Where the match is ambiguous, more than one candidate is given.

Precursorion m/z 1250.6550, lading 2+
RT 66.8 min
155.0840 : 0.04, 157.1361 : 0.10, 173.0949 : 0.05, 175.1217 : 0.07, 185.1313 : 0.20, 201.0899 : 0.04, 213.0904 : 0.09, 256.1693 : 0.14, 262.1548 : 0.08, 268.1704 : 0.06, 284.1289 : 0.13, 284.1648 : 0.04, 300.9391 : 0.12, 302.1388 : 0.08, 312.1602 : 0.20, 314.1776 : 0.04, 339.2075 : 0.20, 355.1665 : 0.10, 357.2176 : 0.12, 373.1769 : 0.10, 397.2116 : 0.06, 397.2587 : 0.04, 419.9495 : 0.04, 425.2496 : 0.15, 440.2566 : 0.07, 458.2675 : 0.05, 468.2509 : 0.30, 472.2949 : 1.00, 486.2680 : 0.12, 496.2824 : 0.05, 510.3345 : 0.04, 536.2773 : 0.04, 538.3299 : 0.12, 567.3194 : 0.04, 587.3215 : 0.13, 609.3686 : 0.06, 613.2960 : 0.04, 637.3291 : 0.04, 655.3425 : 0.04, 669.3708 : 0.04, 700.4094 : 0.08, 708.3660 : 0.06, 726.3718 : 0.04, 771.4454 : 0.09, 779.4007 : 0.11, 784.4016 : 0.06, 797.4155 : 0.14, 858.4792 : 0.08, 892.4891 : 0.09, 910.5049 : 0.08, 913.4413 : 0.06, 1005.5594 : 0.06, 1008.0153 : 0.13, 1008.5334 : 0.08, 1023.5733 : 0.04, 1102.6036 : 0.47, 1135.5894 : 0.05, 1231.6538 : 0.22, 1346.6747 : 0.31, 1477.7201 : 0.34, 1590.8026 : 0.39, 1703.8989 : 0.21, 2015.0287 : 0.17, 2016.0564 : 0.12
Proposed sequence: AIATEPDVILMDEPFSALDPISR, 99%
Chemical formula: C111H178N26O37S
Precursor error: +15.5 ppm
Share of listed intensity explained: 80%
Backbone bonds with an ion: 18 of 22
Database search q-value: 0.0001
Protein's organism: Brochothrix thermosphacta
Order taken from the database: A1-I2, P6-V8, P20-I21
Explained peaks: 175.1217 [y1], 262.1548 [y2], 472.2949 [y4], 587.3215 [y5], 700.4094 [y6], 771.4454 [y7], 858.4792 [y8], 1005.5594 [y9], 1102.6036 [y10], 1231.6538 [y11], 1346.6747 [y12], 1477.7201 [y13], 1590.8026 [y14], 1703.8989 [y15], 2015.0287 [y18], 1008.0153 [y18^2+], 185.1313 [b2], 256.1693 [b3], 357.2176 [b4], 486.2680 [b5], 797.4155 [b8], 910.5049 [b9], 1023.5733 [b10], 339.2075 [b4-H2O], 468.2509 [b5-H2O], 779.4007 [b8-H2O], 892.4891 [b9-H2O], 157.1361 [a2], 458.2675 [a5], 155.0840 [internal AT-H2O], 173.0949 [internal AT], 213.0904 [internal PD], 284.1289 [internal ATE-H2O], 302.1388 [internal ATE], 312.1602 [internal PDV], 397.2116 [internal ALDP], 538.3299 [internal PDVIL], 669.3708 [internal PDVILM]

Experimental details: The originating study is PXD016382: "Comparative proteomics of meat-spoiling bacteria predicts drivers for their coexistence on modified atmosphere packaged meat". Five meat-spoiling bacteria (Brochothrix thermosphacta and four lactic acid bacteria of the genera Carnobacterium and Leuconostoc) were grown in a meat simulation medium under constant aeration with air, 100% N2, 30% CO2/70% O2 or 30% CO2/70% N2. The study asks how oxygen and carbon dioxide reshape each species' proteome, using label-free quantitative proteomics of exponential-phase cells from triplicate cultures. Sample conditions: material: bacterial cells; medium: meat simulation medium; time: exponential growth phase. The peptides result from digestion with trypsin. Instrument: Q Exactive HF-X, HCD.